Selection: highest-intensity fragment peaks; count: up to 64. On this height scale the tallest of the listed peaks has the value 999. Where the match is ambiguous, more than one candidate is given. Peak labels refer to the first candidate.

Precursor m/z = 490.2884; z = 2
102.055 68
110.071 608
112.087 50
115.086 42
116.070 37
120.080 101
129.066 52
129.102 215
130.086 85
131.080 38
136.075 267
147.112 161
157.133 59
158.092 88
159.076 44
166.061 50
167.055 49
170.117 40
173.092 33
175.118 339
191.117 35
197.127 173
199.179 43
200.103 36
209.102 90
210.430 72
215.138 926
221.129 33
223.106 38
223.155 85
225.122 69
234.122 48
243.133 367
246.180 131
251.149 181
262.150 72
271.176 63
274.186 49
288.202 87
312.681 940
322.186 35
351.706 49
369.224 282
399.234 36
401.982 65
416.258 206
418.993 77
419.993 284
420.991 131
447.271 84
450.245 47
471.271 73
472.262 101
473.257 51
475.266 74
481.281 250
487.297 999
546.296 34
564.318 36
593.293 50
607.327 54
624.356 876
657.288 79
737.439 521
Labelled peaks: 102.055 -> a1 | 110.071 -> imm. H | 112.087 -> imm. R-NH3 | 158.092 -> y1-NH3 | 175.118 -> y1 | 200.103 -> internal AQ | 209.102 -> internal HA | 215.138 -> a2 | 223.155 -> internal LH-CO | 225.122 -> b2-H2O | 243.133 -> b2 | 251.149 -> internal LH | 271.176 -> y2-NH3 | 288.202 -> y2 | 312.681 -> y5^2+ | 322.186 -> internal LHA | 369.224 -> y6^2+ | 399.234 -> y3-NH3 | 416.258 -> y3 | 450.245 -> internal LHAQ | 475.266 -> b4-H2O | 481.281 -> p-H2O^2+ | 487.297 -> y4 | 546.296 -> b5-H2O | 564.318 -> b5 | 607.327 -> y5-NH3 | 624.356 -> y5 | 737.439 -> y6
Interpretation: EILHAQLR
Conf.: confident
Modified residues: none
Elemental formula: C43H74N14O12
Theoretical neutral mass: 978.5611 Da
Precursor error: +1.2 ppm
Backbone bonds with an ion: 6 of 7
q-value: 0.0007
Measured neutral mass: 978.562 Da

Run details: Proteolysis was carried out with trypsin. The measurements were made on Q Exactive HF-X.